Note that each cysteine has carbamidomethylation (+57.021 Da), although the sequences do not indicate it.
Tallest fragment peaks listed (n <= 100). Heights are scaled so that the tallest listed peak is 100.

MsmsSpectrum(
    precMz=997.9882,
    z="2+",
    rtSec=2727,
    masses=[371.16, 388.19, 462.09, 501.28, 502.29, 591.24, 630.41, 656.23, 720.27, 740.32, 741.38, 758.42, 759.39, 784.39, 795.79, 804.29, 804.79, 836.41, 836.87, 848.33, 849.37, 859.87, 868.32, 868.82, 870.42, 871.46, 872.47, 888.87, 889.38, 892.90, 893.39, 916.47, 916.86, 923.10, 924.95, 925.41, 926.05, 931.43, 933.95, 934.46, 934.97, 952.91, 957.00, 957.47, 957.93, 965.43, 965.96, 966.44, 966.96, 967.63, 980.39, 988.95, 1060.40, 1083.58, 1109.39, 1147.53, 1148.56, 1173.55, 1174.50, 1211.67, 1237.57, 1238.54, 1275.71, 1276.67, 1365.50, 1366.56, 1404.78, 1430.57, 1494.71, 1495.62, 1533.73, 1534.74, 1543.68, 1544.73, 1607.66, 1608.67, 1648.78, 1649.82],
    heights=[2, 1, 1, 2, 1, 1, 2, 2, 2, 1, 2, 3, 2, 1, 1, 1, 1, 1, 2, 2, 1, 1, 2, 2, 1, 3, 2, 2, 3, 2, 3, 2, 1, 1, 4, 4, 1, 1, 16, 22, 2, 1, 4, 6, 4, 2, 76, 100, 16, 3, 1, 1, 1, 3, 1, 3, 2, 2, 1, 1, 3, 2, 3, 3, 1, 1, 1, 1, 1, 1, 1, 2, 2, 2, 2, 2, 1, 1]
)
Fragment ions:
| m/z | ion |
|---|---|
| 630.41 | y5 |
| 758.42 | y6 +Q |
| 871.46 | y7 +L |
| 1147.53 | y9 +M(ox)E |
| 1275.71 | y10 +K |
| 888.87 | y14++ |
| 848.33 | b7 |
| 1237.57 | b10 +M(ox)EL |
| 924.95 | b15++ |
| 741.38 | y6-NH3 |
| 759.39 | y6 isotope |
| 849.37 | b7 isotope |
| 872.47 | y7 isotope |
| 1148.56 | y9 isotope |
| 1238.54 | b10 isotope |
| 1276.67 | y10 isotope |
Best match: AM(ox)KDEEKM(ox)ELQEIQLK
Conf.: 90%
Also possible: none
Mods: oxidation on M2 and oxidation on M8
Formula: C83H143N21O31S2
Calculated mass: 1993.9700 Da
Error: -4.1 ppm
Share of listed intensity explained: 10%
Bonds covered: 7 of 15
Neutral mass: 1993.962 Da
Residues whose order the peaks leave open: A1-M2, K3-E6, M8-E9, E12-L15

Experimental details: Whole-body medaka protein extracts separated by gel electrophoresis and in-gel digested. Conditions of this sample: organism: Oryzias latipes; material: whole body. The proteins underwent trypsin digestion. The fragment scans are low resolution (about ±0.5 m/z).